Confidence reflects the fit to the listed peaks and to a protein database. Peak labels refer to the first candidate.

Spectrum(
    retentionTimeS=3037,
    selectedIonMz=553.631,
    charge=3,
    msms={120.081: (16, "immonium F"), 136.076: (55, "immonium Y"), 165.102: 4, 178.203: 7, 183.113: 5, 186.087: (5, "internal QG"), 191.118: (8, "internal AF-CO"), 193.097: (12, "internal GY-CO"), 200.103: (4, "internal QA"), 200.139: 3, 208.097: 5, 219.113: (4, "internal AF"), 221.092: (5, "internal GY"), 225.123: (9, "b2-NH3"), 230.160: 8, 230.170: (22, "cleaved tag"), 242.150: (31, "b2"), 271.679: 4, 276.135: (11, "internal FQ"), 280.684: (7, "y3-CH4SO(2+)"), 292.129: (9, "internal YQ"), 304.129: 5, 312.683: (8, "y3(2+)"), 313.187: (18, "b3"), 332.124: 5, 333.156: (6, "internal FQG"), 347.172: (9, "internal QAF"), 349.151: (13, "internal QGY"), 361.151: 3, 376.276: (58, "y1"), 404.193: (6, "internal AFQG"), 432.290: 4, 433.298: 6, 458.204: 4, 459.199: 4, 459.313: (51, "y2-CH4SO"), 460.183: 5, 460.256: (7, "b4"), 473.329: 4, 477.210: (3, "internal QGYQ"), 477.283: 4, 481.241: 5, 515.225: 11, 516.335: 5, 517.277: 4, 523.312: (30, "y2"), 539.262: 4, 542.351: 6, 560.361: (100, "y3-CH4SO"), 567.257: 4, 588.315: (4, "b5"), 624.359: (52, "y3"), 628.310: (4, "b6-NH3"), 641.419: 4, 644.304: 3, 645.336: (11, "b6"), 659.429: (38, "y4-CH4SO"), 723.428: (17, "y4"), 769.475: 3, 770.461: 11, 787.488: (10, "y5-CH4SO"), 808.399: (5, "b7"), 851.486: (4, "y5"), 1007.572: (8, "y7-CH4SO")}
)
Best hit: LQAFQGYQVTM(ox)K(tmt)
Assignment confidence: high, 99%
Mods: oxidation on M11 and a TMT 6/10/11-plex tag on K12
Calculated monoisotopic mass: 1657.8701 Da
Intensity explained: 83%
Bond coverage: 10 of 11
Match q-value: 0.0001
From protein: Ornithine transcarbamylase, mitochondrial (Otc, P11725)
Protein's organism: Mus musculus
Neutral mass: 1657.871 Da
Order not fixed by the main ion series: L1-Q2

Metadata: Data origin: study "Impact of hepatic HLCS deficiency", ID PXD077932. organism=Mus musculus. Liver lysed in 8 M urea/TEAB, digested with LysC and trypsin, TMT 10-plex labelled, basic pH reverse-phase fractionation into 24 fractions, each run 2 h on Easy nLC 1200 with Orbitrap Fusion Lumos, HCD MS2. The sample: run type: fraction series; material: liver; genotype: Hlcs floxed; time: 24 h fasted; tmt mix: eGFP-injected control and iCre-injected Hlcs liver knockout; fraction: 4. Proteins were proteolysed with trypsin. Instrument: Orbitrap Fusion Lumos (fragmentation by HCD).